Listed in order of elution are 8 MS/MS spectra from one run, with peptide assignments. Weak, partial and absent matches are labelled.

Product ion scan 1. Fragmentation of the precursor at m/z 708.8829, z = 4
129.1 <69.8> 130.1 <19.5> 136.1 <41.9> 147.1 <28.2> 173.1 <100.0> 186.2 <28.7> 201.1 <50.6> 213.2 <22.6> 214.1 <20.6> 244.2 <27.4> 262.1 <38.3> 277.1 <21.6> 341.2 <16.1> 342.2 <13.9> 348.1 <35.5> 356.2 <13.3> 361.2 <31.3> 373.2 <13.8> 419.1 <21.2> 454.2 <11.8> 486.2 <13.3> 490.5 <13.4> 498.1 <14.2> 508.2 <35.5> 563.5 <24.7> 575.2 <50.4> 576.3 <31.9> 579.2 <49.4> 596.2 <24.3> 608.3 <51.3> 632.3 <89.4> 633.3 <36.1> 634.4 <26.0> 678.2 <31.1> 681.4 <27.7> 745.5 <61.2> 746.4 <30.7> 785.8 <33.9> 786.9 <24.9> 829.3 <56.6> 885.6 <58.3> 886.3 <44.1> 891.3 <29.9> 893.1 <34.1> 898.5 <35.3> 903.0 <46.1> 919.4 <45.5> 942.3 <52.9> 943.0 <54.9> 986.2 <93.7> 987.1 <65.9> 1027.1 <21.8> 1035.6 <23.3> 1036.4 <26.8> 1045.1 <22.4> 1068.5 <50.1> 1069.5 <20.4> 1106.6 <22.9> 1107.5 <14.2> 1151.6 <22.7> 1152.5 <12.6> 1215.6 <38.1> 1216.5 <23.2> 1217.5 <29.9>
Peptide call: KVLSFSLSEDVRPQDTVSVIGGVAGGSK
How sure: very likely, 90%
Precursor error: -0.1 ppm
Intensity explained: 31%
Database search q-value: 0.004
Precursor neutral mass: 2831.502 Da
Identified fragments:
m/z 986.2: y20^2
m/z 632.3: y8
m/z 129.1: y1-H2O
m/z 745.5: y9
m/z 829.3: b24^3
m/z 575.2: y7
m/z 633.3: y8 M+1
m/z 348.1: y4
m/z 746.4: y9 M+1
m/z 147.1: y1
m/z 681.4: b12^2
m/z 1035.6: b19-H2O^2
m/z 1106.6: b10
m/z 419.1: y5
m/z 341.2: b3
m/z 1107.5: b10 M+1
m/z 373.2: y9^2

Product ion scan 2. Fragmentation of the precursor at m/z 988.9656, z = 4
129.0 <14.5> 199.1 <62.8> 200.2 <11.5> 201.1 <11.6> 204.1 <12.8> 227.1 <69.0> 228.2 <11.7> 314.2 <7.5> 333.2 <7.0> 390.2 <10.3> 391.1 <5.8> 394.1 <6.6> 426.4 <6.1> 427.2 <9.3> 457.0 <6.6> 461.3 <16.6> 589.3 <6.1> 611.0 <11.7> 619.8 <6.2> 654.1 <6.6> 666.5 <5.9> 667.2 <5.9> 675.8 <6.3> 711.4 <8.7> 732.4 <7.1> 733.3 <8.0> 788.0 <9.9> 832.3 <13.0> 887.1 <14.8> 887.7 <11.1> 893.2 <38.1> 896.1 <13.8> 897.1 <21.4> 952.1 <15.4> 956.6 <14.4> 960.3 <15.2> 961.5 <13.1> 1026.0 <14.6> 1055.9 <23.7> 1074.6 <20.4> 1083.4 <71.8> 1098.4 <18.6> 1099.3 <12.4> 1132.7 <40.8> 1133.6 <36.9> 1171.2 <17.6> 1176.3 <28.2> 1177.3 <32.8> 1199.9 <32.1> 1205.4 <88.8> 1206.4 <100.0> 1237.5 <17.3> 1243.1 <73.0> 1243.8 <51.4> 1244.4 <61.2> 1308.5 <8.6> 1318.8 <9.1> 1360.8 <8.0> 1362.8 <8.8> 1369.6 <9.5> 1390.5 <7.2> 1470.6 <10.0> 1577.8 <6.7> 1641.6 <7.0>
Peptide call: LLISMCQGNRDESQNVNMQQAEQDAQRLYQAGEGK
How sure: near certain, 99%
Precursor error: +1.8 ppm
Intensity explained: 48%
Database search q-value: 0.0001
Protein's organism: Xenopus laevis
Precursor neutral mass: 3951.833 Da
Identified fragments:
m/z 1205.4: y32^3
m/z 1243.1: y33^3
m/z 1083.4: y19^2
m/z 227.1: b2
m/z 199.1: a2
m/z 1132.7: y20^2 or y30^3
m/z 1176.3: y31^3
m/z 1055.9: y28^3
m/z 1098.4: y29^3 or b10-H2O
m/z 461.3: y5
m/z 952.1: b17^2
m/z 960.3: b9 or y17^2
m/z 1026.0: y18^2
m/z 129.0: y1-H2O
m/z 832.3: y15^2
m/z 204.1: y2
m/z 611.0: y11^2
m/z 390.2: y4
m/z 427.2: b4
m/z 1360.8: b12
m/z 732.4: y13^2
m/z 333.2: y3
m/z 589.3: y6

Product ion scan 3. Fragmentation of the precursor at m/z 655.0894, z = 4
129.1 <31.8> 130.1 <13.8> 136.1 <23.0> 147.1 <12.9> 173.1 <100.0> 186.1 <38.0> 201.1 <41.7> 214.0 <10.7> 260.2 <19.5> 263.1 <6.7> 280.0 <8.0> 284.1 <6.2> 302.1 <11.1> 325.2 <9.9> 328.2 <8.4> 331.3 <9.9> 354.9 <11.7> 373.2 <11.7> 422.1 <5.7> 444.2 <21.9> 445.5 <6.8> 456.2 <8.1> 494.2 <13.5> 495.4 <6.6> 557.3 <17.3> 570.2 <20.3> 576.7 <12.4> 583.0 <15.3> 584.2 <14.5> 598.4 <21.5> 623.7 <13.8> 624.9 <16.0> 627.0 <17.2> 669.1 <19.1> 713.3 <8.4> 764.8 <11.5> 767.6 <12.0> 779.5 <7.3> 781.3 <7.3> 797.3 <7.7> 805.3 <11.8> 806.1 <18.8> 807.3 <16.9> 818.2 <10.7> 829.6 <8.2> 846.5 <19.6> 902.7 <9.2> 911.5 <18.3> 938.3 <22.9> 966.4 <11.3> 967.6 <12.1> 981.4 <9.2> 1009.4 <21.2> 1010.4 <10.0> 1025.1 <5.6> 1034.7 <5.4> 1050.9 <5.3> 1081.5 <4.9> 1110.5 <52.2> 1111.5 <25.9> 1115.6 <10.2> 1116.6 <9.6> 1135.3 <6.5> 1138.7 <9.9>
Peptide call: NVKPMVQEYFEHGDTGEVIALLK
How sure: near certain, 99%
Precursor error: +1.0 ppm
Intensity explained: 33%
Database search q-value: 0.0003
Precursor neutral mass: 2616.328 Da
Identified fragments:
m/z 186.1: a2
m/z 129.1: y1-H2O
m/z 136.1: immonium Y
m/z 444.2: y4
m/z 570.2: b5
m/z 846.5: y15^2
m/z 260.2: y2
m/z 669.1: b6
m/z 557.3: y5
m/z 627.0: y12^2
m/z 147.1: y1
m/z 373.2: y3
m/z 764.8: y14^2
m/z 214.0: b2
m/z 1115.6: y11
m/z 325.2: b3-NH3
m/z 1138.7: y20^2
m/z 981.4: b17^2
m/z 797.3: b7
m/z 779.5: b7-H2O

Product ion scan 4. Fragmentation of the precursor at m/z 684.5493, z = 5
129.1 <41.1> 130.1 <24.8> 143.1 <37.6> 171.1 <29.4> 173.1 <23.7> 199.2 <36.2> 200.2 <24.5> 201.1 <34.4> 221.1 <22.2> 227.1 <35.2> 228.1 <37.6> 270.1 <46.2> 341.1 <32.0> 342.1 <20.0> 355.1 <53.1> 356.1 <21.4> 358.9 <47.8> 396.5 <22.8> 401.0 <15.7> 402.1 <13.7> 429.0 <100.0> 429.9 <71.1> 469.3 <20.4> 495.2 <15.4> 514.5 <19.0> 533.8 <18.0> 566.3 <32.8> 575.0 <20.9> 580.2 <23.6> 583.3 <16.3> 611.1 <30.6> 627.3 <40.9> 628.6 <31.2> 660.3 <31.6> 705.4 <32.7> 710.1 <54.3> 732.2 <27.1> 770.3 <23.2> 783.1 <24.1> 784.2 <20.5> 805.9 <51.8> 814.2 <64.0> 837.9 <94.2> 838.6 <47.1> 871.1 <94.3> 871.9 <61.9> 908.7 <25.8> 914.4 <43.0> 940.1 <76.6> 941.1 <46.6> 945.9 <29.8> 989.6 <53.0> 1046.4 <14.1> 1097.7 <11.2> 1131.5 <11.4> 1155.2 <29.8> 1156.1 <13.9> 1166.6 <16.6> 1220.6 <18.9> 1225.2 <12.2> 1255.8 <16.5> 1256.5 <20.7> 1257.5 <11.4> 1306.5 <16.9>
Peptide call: GLVQANPEVAMDCIVHMTQHITSAQRAQLTR
How sure: very likely, 90%
Precursor error: +1.0 ppm
Intensity explained: 38%
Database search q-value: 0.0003
Protein's organism: Xenopus laevis
Precursor neutral mass: 3417.710 Da
Identified fragments:
m/z 871.1: y23^3 or y15^2
m/z 837.9: y22^3
m/z 940.1: y16^2
m/z 814.2: y21^3
m/z 989.6: y17^2
m/z 805.9: y14^2
m/z 270.1: b3
m/z 627.3: y16^3
m/z 143.1: a2
m/z 566.3: y10^2 or b6-NH3
m/z 660.3: y17^3
m/z 1155.2: y20^2
m/z 171.1: b2
m/z 732.2: y19^3
m/z 1256.5: y22^2
m/z 469.3: b5
m/z 1220.6: y21^2
m/z 583.3: b6
m/z 1046.4: y18^2
m/z 1131.5: y10
m/z 1097.7: y19^2

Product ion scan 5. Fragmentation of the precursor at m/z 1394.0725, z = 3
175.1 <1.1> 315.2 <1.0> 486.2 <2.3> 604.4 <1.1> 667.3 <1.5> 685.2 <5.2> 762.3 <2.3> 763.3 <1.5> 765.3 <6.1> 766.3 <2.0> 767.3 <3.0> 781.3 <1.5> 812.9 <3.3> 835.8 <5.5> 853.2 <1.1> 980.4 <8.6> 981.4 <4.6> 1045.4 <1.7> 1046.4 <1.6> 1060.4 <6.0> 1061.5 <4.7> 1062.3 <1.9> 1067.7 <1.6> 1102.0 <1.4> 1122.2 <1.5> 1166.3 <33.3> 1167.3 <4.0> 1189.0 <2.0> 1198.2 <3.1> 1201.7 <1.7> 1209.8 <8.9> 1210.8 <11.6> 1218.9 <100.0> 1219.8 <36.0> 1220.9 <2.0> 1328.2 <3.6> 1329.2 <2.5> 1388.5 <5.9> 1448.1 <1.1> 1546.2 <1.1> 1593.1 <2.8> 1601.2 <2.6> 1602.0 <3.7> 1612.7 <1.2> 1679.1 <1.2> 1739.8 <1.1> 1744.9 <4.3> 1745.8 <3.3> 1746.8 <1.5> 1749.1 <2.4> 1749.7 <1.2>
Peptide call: AKPSSVDPVVPPIPMNDPPPGFRDILLREGPEGFAQAIR
How sure: toss-up, 60%
Other candidates: other - toss-up, 40%
Precursor neutral mass: 4179.196 Da
Identified fragments:
m/z 1218.9: y22^2
m/z 1166.3: y32^3
m/z 1209.8: y22-H2O^2
m/z 980.4: b10
m/z 765.3: b8-NH3
m/z 1060.4: b11-NH3
m/z 685.2: b7
m/z 1061.5: b11-NH3 M+1
m/z 981.4: b10 M+1
m/z 1744.9: b17
m/z 812.9: y22^3
m/z 1745.8: b17 M+1
m/z 1601.2: y29^2
m/z 762.3: y7
m/z 766.3: b8-NH3 M+1

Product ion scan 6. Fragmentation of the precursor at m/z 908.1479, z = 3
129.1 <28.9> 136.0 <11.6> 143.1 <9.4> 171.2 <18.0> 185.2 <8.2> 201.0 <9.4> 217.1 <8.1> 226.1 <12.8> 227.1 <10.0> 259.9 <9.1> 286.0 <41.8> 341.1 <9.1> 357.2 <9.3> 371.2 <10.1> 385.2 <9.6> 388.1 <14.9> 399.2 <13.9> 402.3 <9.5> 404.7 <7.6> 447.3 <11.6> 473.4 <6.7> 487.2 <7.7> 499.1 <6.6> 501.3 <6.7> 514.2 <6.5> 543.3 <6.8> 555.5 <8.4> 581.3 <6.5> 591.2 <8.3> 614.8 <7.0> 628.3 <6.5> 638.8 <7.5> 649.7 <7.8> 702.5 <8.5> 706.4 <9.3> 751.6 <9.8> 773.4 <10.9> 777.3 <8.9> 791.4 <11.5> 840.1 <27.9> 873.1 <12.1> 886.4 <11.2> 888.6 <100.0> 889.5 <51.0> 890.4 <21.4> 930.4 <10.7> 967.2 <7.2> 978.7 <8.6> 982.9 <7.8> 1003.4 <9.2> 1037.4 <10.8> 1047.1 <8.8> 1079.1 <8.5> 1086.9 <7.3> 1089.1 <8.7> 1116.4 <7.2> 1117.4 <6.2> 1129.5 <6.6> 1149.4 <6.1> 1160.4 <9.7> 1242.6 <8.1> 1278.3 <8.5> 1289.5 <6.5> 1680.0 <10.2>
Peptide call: AVDLFSENAPPPEINEILNGDIVKK
How sure: very likely, 90%
Precursor error: -0.2 ppm
Intensity explained: 41%
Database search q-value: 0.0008
Protein's organism: Xenopus laevis
Precursor neutral mass: 2721.422 Da
Identified fragments:
m/z 888.6: y16^2
m/z 286.0: b3
m/z 129.1: y1-H2O
m/z 840.1: y15^2
m/z 171.2: b2
m/z 399.2: b4
m/z 791.4: y14^2
m/z 886.4: y8
m/z 773.4: y7
m/z 930.4: b9-NH3
m/z 371.2: a4
m/z 143.1: a2
m/z 357.2: y3-NH3
m/z 1089.1: y20^2
m/z 1242.6: y11
m/z 487.2: y4

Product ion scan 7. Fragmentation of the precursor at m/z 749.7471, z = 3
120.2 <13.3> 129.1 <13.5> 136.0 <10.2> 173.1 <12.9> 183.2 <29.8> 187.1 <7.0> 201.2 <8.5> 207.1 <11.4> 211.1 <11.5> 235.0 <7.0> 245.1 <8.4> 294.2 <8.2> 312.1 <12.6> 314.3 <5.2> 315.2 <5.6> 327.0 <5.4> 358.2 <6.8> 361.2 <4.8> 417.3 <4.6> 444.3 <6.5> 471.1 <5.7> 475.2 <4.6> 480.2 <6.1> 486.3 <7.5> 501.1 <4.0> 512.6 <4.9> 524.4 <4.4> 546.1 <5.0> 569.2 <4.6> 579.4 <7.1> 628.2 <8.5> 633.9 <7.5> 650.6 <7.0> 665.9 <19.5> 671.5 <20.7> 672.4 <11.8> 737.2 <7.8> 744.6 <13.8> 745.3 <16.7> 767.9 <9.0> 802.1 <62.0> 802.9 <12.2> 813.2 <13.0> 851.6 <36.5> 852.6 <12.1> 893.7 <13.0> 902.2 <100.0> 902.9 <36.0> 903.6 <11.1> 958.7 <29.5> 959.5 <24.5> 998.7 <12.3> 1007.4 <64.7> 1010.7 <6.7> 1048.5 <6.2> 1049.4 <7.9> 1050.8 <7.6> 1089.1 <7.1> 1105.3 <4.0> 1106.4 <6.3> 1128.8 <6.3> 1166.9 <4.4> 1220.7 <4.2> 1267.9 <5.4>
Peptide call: FSPLTVNFVNLLAENGRLSR
How sure: very likely, 90%
Precursor error: +1.0 ppm
Intensity explained: 46%
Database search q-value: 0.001
Precursor neutral mass: 2246.219 Da
Identified fragments:
m/z 902.2: y16^2
m/z 1007.4: y18^2
m/z 802.1: y14^2
m/z 851.6: y15^2
m/z 958.7: y17^2
m/z 671.5: y12^2
m/z 745.3: y13^2
m/z 120.2: immonium F
m/z 207.1: a2
m/z 245.1: y2-NH3
m/z 1050.8: y19^2
m/z 235.0: b2
m/z 358.2: y3-NH3
m/z 1128.8: y10
m/z 417.3: a4

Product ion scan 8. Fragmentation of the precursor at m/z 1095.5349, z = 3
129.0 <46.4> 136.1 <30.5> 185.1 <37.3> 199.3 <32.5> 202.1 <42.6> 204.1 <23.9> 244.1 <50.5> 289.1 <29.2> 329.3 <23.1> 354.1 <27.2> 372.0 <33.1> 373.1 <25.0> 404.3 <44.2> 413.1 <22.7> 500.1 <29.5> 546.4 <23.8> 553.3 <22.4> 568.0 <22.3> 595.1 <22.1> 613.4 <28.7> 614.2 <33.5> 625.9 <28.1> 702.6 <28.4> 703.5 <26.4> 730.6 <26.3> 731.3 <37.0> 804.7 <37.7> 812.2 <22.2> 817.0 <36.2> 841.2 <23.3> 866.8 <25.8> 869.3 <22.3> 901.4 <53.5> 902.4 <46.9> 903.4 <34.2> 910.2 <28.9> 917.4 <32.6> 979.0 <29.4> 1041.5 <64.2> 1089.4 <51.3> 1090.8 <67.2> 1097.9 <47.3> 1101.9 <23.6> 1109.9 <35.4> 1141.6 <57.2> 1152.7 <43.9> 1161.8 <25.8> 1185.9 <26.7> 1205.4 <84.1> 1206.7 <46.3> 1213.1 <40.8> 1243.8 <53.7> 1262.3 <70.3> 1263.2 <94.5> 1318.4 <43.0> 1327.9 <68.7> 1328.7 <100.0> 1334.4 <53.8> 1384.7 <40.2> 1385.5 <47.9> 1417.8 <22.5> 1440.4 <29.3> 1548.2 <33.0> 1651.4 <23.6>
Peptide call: SNSTQLMDGAVVALQNLAHQCSDPTAVETVGK
How sure: very likely, 90%
Precursor error: +0.5 ppm
Intensity explained: 24%
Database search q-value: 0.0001
Protein's organism: Xenopus laevis
Precursor neutral mass: 3283.583 Da
Identified fragments:
m/z 1262.3: y25^2
m/z 1327.9: y26^2
m/z 1041.5: y20^2
m/z 1334.4: y13
m/z 901.4: y9
m/z 1206.7: y12
m/z 404.3: y4
m/z 202.1: b2
m/z 1384.7: y27^2
m/z 804.7: y8
m/z 289.1: b3
m/z 613.4: b6-H2O
m/z 204.1: y2

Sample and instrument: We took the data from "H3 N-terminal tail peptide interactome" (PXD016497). Taxon: Xenopus laevis. Recorded for this sample: material: egg extract; extract: biotinylated H3.3 N-terminal tail peptide pull-down, streptavidin beads. Proteolysis: trypsin. Instrument: Orbitrap Fusion, HCD. Fragments were measured at unit resolution, so match them within 0.5 m/z.